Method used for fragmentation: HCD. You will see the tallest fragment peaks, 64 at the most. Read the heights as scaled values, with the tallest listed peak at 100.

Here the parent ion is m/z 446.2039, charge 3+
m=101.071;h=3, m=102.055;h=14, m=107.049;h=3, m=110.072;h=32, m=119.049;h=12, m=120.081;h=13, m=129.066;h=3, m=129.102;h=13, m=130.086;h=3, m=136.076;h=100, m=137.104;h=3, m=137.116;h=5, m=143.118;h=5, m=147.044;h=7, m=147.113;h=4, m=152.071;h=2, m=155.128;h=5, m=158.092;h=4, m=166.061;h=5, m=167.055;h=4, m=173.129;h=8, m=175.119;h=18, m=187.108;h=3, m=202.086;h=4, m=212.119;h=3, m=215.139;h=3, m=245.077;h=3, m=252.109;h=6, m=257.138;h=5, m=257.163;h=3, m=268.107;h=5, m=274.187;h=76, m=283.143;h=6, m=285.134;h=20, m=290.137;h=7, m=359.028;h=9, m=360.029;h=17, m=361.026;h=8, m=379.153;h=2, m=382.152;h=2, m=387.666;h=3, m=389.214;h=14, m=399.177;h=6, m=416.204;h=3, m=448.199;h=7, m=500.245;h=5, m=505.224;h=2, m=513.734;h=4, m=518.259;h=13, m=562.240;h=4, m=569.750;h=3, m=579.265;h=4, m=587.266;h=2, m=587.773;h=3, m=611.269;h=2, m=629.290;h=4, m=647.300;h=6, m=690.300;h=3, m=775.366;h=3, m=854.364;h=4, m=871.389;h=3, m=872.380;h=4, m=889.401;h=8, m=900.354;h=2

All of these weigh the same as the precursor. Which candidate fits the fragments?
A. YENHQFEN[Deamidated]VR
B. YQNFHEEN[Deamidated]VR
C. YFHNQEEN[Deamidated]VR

C, that is, YFHNQEEN[Deamidated]VR.

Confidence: high
Interpreted peaks: 101.07 immonium Q, 102.06 immonium E, 110.07 immonium H, 120.08 immonium F, 136.08 immonium Y, 158.09 y1-NH3, 175.12 y1, 245.08 internal EN[Deamidated], 252.11 internal HN, 257.14 internal FH-CO, 257.16 y2-NH3, 274.19 y2, 283.14 a2, 285.13 internal FH, 389.21 y3, 399.18 internal FHN, 448.20 b3, 500.25 y4-H2O, 505.22 y8-NH3(2+), 513.73 y8(2+), 518.26 y4, 562.24 b4, 587.27 y9(2+), 587.77 y9(2+) iso1, 629.29 y5-H2O, 647.30 y5, 690.30 b5, 871.39 y7-H2O, 872.38 y7-NH3, 889.40 y7